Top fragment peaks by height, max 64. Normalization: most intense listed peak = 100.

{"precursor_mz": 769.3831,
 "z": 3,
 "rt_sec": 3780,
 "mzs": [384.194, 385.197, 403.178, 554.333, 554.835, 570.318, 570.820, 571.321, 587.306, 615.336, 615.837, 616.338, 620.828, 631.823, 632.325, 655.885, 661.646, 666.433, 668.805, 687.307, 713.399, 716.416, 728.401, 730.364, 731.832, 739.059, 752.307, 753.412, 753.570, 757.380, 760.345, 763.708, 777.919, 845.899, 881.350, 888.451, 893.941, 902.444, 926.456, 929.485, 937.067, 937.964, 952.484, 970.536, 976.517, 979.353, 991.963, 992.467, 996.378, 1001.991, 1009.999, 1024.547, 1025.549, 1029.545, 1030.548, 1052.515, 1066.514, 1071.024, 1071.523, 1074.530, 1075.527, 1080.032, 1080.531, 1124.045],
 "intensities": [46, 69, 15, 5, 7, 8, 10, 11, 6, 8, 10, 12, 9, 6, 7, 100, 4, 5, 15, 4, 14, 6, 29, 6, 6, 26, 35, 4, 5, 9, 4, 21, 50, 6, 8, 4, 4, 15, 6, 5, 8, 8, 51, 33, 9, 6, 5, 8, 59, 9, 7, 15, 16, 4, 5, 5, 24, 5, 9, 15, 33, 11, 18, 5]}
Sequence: RMDSFDEDLARPSGLLAQER - 99%
PTMs: none
Molecular formula: C96H156N30O34S
Precursor mass error: +6.7 ppm
Explained intensity: 53%
Cleavages seen: 12 of 19
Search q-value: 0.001
Residues whose order the peaks leave open: S4-D6, L9-R11, P12-L15
Marked peaks: 616.338 y5, 970.536 y9, 655.885 y12++, 713.399 y13++, 777.919 y14++, 952.484 y17++, 1009.999 y18++, 1075.527 y19++, 403.178 b3, 752.307 b6, 881.350 b7, 996.378 b8, 668.805 b11++, 845.899 b15++, 902.444 b16++, 937.964 b17++, 1001.991 b18++, 1066.514 b19++, 979.353 b8-NH3, 763.708 precursor-NH3+++

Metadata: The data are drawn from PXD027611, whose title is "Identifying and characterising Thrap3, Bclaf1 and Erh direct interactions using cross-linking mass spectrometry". Biological source: Mus musculus. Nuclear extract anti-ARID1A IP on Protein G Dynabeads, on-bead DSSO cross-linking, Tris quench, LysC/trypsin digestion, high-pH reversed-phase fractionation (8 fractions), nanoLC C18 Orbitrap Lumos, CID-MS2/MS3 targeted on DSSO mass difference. Proteolysis was carried out with trypsin. Mass spectrometer Orbitrap Fusion Lumos, fragmentation CID.